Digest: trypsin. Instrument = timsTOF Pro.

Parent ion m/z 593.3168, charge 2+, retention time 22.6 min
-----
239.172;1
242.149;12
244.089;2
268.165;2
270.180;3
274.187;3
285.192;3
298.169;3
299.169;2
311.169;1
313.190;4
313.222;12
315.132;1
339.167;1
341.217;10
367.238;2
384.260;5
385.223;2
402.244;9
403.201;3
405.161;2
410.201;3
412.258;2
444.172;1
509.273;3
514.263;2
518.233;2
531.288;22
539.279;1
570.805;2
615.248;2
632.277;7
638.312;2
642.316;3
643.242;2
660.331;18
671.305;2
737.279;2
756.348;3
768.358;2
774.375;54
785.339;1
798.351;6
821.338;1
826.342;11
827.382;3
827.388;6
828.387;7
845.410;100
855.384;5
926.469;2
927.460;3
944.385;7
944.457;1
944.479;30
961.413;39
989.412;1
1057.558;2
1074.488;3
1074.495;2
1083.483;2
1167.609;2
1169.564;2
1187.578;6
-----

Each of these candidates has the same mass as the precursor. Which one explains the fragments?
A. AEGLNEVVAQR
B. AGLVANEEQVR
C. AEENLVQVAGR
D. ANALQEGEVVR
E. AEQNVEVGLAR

Choice B (AGLVANEEQVR).

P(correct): 0.99
Peak identities: 242.149 b3 | 270.180 int(GLV) | 274.187 y2 | 313.222 a4 | 315.132 int(ANE) | 341.217 b4 | 384.260 a5 | 385.223 y3-NH3 | 402.244 y3 | 412.258 b5 | 444.172 int(ANEE) | 509.273 b6-NH3 | 514.263 y4-NH3 | 531.288 y4 | 638.312 b7-NH3 | 642.316 y5-H2O | 660.331 y5 | 774.375 y6 | 828.387 y7-NH3 | 845.410 y7 | 926.469 y8-H2O | 927.460 y8-NH3 | 944.479 y8 | 1057.558 y9